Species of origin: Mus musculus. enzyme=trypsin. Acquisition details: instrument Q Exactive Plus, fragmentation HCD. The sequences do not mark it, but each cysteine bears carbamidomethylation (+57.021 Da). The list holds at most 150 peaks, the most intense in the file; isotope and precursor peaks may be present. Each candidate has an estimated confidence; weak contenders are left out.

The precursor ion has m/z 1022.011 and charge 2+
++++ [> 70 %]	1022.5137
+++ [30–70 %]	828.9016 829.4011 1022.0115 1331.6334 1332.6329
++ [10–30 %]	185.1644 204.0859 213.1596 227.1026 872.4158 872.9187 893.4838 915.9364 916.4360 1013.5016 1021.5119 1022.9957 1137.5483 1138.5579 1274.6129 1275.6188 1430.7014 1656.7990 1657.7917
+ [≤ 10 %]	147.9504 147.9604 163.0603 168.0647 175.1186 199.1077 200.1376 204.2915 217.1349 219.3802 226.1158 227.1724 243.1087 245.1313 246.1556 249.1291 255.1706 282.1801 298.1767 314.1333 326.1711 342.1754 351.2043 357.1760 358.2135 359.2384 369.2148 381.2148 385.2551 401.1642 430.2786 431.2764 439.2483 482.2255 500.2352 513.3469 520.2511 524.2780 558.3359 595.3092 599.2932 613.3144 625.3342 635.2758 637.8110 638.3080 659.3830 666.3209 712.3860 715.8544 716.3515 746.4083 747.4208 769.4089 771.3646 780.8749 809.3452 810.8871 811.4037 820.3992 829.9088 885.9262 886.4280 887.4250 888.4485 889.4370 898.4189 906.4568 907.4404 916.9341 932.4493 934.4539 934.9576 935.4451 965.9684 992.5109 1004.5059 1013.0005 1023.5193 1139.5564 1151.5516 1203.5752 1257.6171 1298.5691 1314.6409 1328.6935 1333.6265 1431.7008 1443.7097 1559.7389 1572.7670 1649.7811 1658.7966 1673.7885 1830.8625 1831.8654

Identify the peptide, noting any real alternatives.
LVSSPEVGHDEFSTQALAR
Assignment confidence: 0.99

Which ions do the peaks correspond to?
y1 at 175.1186, y2 at 246.1556, y3 at 359.2384, y4 at 430.2786, y5 at 558.3359, y6 at 659.3830, y7 at 746.4083, y8 at 893.4838, y10 at 1137.5483, y11 at 1274.6129, y11++ at 637.8110, y12 at 1331.6334, y12++ at 666.3209, y13 at 1430.7014, y13++ at 715.8544, y14 at 1559.7389, y15 at 1656.7990, y15++ at 828.9016, y16++ at 872.4158, y17 at 1830.8625, y17++ at 915.9364, b2 at 213.1596, b6 at 613.3144, b7 at 712.3860, b8 at 769.4089, y9-H2O at 1004.5059, y14-H2O++ at 771.3646, b3-H2O at 282.1801, b4-H2O at 369.2148, b6-H2O at 595.3092, b9-H2O at 888.4485, a2 at 185.1644, precursor-H2O++ at 1013.0005, precursor-NH3++ at 1013.5016, precursor++ at 1022.0115, internal PE-CO at 199.1077, internal PE at 227.1026, internal SPE at 314.1333, internal PEV at 326.1711, internal SSPE at 401.1642, internal PEVGH at 520.2511, internal PEVGHD at 635.2758, y11++ 13C at 638.3080, y13++ 13C at 716.3515, y15++ 13C at 829.4011, y15++ 13C2 at 829.9088, y16++ 13C at 872.9187, y17++ 13C at 916.4360, y17++ 13C2 at 916.9341, precursor++ 13C at 1022.5137, y10 13C at 1138.5579, y10 13C2 at 1139.5564, y11 13C at 1275.6188, y12 13C at 1332.6329, y12 13C2 at 1333.6265, y13 13C at 1431.7008, y15 13C at 1657.7917, y15 13C2 at 1658.7966, y17 13C at 1831.8654

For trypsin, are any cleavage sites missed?
No missed cleavages.

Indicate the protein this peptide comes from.
Spectrin beta chain (Sptbn2, Q68FG2), residues 769 to 787.

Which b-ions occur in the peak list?
b2, b6, b7 and b8.